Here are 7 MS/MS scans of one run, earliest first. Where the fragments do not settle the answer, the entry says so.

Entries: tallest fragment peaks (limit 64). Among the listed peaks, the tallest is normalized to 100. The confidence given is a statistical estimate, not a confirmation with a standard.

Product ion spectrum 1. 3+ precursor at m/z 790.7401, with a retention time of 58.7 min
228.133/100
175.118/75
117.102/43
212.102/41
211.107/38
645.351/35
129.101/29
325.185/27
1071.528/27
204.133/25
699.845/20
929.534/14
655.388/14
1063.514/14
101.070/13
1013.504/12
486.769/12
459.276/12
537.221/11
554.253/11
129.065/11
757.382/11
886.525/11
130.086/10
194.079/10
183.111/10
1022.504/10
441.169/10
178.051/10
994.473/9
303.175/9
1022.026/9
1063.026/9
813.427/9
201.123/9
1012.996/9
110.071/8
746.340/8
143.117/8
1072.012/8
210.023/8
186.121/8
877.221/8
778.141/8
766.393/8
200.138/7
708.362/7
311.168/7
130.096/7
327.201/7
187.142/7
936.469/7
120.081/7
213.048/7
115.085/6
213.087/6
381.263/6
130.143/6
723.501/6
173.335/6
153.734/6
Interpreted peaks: 175.118 (y1+ +R), 459.276 (y4+ +AGR), 486.769 (y8++), 708.362 (y13++), 1071.528 (y20++), 757.382 (y21+++ +Q), 228.133 (b2+ +VQ), 327.201 (b3+ +V), 699.845 (y13-NH3++), 813.427 (y15-NH3++), 1012.996 (y19-H2O++), 1013.504 (y19-NH3++), 1063.026 (y20-NH3++), 211.107 (b2-NH3+), 936.469 (b9-H2O+), 994.473 (b10-NH3+), 200.138 (a2+), 129.065 (internal AG), 183.111 (internal SI-H2O), 201.123 (internal SI), 101.070 (imm. Q)
Call: VQVGDEVINGSIADRLEDAGRR as its M+1 isotope
Confidence in the match: 75%
Other candidates: VQVGDEVIN(deam)GSIADRLEDAGRR (confidence 10%)

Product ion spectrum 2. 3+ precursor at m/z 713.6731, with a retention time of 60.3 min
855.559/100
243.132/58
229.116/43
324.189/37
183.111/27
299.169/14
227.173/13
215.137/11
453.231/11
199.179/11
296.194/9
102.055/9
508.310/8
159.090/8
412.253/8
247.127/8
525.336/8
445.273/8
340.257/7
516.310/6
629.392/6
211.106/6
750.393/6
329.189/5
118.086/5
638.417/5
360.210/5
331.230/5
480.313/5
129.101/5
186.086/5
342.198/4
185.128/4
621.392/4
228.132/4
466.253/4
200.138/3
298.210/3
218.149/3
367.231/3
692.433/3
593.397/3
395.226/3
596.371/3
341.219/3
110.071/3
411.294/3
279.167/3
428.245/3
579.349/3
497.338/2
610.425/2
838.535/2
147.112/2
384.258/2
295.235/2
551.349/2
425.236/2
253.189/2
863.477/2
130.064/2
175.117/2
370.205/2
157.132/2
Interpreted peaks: 175.117 (y1+ +R), 329.189 (y3+ +PG), 750.393 (y7+), 863.477 (y8+ +I), 102.055 (imm. E), 110.071 (imm. H), 159.090 (imm. W)
Call: (cam)-M(ox)GSGKGSPEWWIANVHPGR
Confidence in the match: 20%
Other candidates: M(ox)GSGK(cam)GSPEWWIANVHPGR (confidence 10%)

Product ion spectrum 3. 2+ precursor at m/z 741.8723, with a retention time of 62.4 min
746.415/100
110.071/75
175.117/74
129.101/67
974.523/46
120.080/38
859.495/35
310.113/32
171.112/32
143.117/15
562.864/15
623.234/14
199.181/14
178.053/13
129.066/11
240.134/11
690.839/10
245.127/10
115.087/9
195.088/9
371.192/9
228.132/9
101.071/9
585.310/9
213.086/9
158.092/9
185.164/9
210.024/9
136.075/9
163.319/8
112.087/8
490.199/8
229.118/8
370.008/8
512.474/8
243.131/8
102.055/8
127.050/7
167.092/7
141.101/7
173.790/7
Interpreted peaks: 175.117 (y1+ +R), 746.415 (y6+), 859.495 (y7+ +I), 974.523 (y8+ +D), 690.839 (y12++), 623.234 (b6+), 158.092 (y1-NH3+), 490.199 (b5-H2O+), 171.112 (a2+), 167.092 (internal GH-CO), 195.088 (internal GH), 213.086 (internal PD), 229.118 (internal DI), 245.127 (internal PF), 310.113 (internal DGH), 110.071 (imm. H), 112.087 (imm. R-NH3), 120.080 (imm. F)
Call: TPDGHDIPFLVDR as its M+1 isotope
Confidence in the match: 85%

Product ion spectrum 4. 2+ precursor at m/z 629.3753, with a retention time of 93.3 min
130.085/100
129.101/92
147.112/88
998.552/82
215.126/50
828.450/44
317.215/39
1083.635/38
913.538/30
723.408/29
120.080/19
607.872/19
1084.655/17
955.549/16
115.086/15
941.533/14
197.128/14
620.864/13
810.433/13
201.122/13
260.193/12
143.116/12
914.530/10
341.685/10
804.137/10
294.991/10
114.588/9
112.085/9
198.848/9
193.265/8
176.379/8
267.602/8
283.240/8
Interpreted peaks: 147.112 (y1+ +K), 260.193 (y2+ +L), 317.215 (y3+ +G), 828.450 (b7+), 941.533 (b8+ +L), 998.552 (b9+ +G), 129.101 (y1-H2O+), 130.085 (y1-NH3+), 723.408 (b6-H2O+), 810.433 (b7-H2O+), 115.086 (a1+), 913.538 (a8+), 620.864 (precursor-NH3++), 201.122 (internal SL), 112.085 (imm. R-NH3)
Call: (carb)-VVRELTSLGLK
Confidence in the match: 35%

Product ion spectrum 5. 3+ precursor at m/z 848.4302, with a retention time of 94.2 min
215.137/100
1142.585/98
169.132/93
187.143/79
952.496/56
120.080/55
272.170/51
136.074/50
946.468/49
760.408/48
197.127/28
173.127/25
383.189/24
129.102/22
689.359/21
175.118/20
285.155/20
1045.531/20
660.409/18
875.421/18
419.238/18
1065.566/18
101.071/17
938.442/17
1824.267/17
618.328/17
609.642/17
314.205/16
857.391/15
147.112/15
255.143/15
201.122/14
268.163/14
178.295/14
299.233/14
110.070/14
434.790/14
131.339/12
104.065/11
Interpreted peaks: 175.118 (y1+ +R), 272.170 (y2+ +P), 419.238 (y3+ +F), 618.328 (y6+ +GAA), 689.359 (y7+ +A), 760.408 (y8+ +A), 875.421 (y9+ +D), 946.468 (y10+ +A), 1045.531 (y11+ +V), 1142.585 (y12+ +P), 215.137 (b2+ +TL), 255.143 (y2-NH3+), 197.127 (b2-H2O+), 938.442 (b8-H2O+), 187.143 (a2+), 173.127 (internal TV-CO), 201.122 (internal TV), 268.163 (internal PVA), 314.205 (internal LTV), 383.189 (internal PVAD), 101.071 (imm. Q), 120.080 (imm. F)
Call: TLDQLQQELTVMPVADAAGAAFPR as its M+1 isotope
Confidence in the match: 75%
Other candidates: TLDQ(deam)LQQELTVMPVADAAGAAFPR (confidence 5%); TLDQLQ(deam)QELTVMPVADAAGAAFPR (confidence 5%); TLDQLQQ(deam)ELTVMPVADAAGAAFPR (confidence 5%)

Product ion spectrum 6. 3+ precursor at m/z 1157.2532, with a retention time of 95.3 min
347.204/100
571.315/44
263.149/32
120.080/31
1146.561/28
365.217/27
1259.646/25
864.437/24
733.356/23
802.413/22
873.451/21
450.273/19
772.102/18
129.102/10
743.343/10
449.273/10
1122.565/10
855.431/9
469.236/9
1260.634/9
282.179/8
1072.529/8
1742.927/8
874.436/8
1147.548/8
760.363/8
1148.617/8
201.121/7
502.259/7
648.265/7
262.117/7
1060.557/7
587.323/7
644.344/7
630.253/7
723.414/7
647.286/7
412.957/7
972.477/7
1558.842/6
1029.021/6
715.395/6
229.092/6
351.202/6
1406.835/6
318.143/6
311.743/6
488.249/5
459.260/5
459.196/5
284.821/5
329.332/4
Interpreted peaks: 351.202 (y3+ +GFK), 587.323 (y5+ +HV), 644.344 (y6+ +G), 715.395 (y7+ +A), 802.413 (y8+ +S), 873.451 (y9+ +A), 1146.561 (y11+ +SW), 1259.646 (y12+ +I), 864.437 (y17++), 972.477 (y19++ +TD), 1029.021 (y20++ +I), 1072.529 (y21++ +S), 450.273 (b4+), 1742.927 (b16+), 129.102 (y1-H2O+), 855.431 (y9-H2O+), 469.236 (internal PTGNV), 120.080 (imm. F)
Call: AHIKSTFNNTIVSITDPTGNVISWASAGHVGFK
Confidence in the match: 90%

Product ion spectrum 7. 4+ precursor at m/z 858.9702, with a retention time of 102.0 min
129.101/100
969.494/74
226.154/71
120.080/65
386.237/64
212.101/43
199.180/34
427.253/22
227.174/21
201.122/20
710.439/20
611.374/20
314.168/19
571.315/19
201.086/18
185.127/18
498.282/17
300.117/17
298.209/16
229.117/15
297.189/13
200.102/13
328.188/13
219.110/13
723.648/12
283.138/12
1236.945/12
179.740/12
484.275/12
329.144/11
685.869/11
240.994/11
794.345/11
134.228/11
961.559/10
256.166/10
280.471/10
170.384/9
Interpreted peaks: 386.237 (y4+), 571.315 (y6+ +NA), 969.494 (y10+), 227.174 (b2+ +IL), 298.209 (b3+ +A), 427.253 (b4+ +E), 611.374 (b6+ +LA), 710.439 (b7+ +V), 199.180 (a2+), 256.166 (internal AAL), 283.138 (internal PNA), 297.189 (internal APK), 300.117 (internal PSD), 314.168 (internal LAE), 329.144 (internal VND), 120.080 (imm. F)
Call: ILAELAVNDPNAFAALVEVAQKALPSDVNAPKAA as its M+2 isotope
Confidence in the match: 55%

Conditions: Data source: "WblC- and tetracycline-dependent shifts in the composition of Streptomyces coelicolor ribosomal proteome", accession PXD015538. Species of origin: Streptomyces coelicolor A3(2). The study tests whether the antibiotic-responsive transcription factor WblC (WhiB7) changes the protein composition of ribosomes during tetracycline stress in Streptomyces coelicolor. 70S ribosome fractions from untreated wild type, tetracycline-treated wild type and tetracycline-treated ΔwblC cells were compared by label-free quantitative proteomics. YEME cultures treated with 0.25 µg/ml tetracycline for 2 h; 70S ribosomes purified by sucrose gradient, urea denatured, reduced, alkylated, trypsin digested, C18 cleaned; nanoLC C18 100 min gradient, Q Exactive HCD, label-free quantification in MaxQuant. The digestion used trypsin. Instrument: Q Exactive; fragmentation: HCD.